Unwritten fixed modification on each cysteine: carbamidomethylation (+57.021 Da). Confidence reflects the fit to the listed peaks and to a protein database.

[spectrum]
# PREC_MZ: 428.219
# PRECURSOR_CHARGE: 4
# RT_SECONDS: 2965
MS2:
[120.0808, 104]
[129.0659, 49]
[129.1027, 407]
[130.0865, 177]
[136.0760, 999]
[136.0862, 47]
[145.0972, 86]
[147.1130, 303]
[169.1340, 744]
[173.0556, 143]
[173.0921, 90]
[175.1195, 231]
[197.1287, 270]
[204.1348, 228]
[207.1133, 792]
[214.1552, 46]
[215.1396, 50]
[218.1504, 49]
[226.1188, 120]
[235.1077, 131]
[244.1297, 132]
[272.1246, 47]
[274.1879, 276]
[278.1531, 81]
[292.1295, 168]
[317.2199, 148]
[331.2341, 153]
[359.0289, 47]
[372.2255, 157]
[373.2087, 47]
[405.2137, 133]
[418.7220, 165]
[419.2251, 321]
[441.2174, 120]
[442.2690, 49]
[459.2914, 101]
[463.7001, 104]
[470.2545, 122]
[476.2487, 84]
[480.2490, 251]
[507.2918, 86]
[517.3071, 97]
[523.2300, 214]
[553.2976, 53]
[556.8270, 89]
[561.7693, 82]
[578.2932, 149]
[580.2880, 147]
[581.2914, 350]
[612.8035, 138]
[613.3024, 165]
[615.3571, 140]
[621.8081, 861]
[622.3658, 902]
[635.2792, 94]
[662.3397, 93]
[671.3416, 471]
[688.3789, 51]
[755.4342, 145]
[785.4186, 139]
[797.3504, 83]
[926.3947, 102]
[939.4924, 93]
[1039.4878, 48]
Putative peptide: DGVPVSSEAERHELGK
Confidence in the match: 99%
PTMs: none; Elemental formula: C71H116N22O27; Theoretical neutral mass: 1708.8380 Da; Explained intensity: 31%; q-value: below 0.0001; Residues whose order the peaks leave open: D1-G2, S7-E8, A9-E13
Peak identities:
129.1027	y1-H2O
130.0865	y1-NH3
147.1130	y1
173.0556	b2
204.1348	y2
244.1297	a3
272.1246	b3
317.2199	y3
470.2545	y8^2+
480.2490	y13^3+
578.2932	y10^2+
612.8035	y11-H2O^2+
613.3024	y11-H2O^2+ iso1
621.8081	y11^2+
662.3397	y12-H2O^2+
671.3416	y12^2+

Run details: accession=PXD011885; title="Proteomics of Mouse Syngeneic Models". This sample is of Mus musculus origin. Ten commonly used mouse syngeneic tumor models were characterised by proteomics, alongside genomics and transcriptomics, to compare them with human tumors for immuno-oncology model selection. Cells grown in vitro and tumors grown in immunocompetent strain-matched mice were split into membrane-enriched and soluble fractions. These runs are membrane fractions, one per model. Protein digestion was performed with trypsin. Tandem mass spectra were obtained on Q Exactive by means of HCD fragmentation.